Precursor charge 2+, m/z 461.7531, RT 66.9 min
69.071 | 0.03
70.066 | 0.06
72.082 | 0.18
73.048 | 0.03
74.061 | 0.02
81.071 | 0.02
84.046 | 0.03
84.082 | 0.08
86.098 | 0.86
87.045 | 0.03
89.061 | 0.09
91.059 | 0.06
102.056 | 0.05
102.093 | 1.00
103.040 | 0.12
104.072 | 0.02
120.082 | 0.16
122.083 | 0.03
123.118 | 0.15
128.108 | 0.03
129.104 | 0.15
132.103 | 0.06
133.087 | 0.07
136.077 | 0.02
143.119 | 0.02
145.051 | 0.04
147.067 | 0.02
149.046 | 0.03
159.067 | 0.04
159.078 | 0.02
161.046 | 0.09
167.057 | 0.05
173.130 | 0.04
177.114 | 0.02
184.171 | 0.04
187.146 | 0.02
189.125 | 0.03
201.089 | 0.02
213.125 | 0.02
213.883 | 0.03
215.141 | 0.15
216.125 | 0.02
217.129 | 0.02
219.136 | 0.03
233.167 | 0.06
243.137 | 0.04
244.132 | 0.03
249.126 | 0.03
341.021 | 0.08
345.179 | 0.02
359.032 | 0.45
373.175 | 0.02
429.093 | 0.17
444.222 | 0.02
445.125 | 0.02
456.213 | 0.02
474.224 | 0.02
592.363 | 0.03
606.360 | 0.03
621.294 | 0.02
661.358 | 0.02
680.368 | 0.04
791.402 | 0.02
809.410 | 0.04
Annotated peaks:
- 74.06: immonium T
- 84.05: immonium E-H2O
- 84.08: immonium K-NH3
- 86.10: immonium L/I
- 102.06: immonium E
- 120.08: immonium F
- 132.10: y1
- 189.13: y2
- 215.14: a2
- 243.14: b2
- 345.18: internal-KTD
- 474.22: internal-EKTD
- 680.37: y6
- 791.40: b7
- 809.41: y7
Sequences that fit:
1. IEKTDFGI	25%
2. LEQTYVGI	25%
3. IEDKTFGL	10%
Neutral mass: 921.492 Da

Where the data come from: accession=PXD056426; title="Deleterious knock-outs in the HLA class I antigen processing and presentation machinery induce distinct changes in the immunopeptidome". The sample material stems from Homo sapiens. The sample: strain: HAP1; material: cultured cells; extract: HLA class I immunopeptides (W6/32 immunoprecipitation). Was there a digestion step? No, the peptides were measured without protease treatment. The measurements used Q Exactive HF as the mass spectrometer and HCD for fragmentation.